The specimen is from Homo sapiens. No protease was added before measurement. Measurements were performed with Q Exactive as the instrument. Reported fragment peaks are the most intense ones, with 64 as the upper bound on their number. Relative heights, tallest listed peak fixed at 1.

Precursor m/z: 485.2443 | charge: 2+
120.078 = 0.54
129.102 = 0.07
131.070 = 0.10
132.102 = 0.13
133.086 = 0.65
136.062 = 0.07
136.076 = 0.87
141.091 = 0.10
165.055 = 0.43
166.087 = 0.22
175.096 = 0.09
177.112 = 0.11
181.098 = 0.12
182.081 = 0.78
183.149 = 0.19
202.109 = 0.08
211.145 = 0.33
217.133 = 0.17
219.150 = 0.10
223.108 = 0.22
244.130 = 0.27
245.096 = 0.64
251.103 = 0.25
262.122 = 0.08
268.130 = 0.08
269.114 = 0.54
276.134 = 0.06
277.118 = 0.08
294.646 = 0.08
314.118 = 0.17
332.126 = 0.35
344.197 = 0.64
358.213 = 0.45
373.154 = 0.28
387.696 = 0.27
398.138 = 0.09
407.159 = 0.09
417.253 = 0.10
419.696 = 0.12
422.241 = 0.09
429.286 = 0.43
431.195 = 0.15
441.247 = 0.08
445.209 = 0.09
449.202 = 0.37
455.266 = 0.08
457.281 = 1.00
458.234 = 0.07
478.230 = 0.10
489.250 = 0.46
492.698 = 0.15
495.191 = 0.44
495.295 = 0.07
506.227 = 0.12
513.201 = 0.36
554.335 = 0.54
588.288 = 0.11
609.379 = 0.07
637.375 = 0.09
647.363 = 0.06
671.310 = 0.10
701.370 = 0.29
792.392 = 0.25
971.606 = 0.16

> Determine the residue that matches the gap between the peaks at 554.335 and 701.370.
The peaks are 147.035 apart, matching methionine (M) with oxidation with residue mass 147.035.

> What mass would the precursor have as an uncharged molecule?
968.474 Da, where the mass equals 2 times (m/z − 1.00728).

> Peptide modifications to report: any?
Reportable modification: yes; oxidation on M6.

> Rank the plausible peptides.
LPFVPM[Oxidation]SY
Posterior probability: 99%

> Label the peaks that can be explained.
* 136.076 = immonium Y
* 182.081 = y1
* 183.149 = a2
* 211.145 = b2
* 251.103 = y2-H2O
* 269.114 = y2
* 314.118 = internal-PM[Oxidation]S-H2O
* 332.126 = internal-PM[Oxidation]S
* 344.197 = internal-PFV
* 358.213 = b3
* 398.138 = y3-H2O
* 429.286 = a4
* 431.195 = internal-VPM[Oxidation]S
* 441.247 = internal-PFVP
* 449.202 = y4-CH4SO
* 457.281 = b4
* 495.191 = y4-H2O
* 513.201 = y4
* 554.335 = b5
* 588.288 = internal-PFVPM[Oxidation]
* 637.375 = b6-CH4SO
* 701.370 = b6
* 792.392 = y7-CH4SO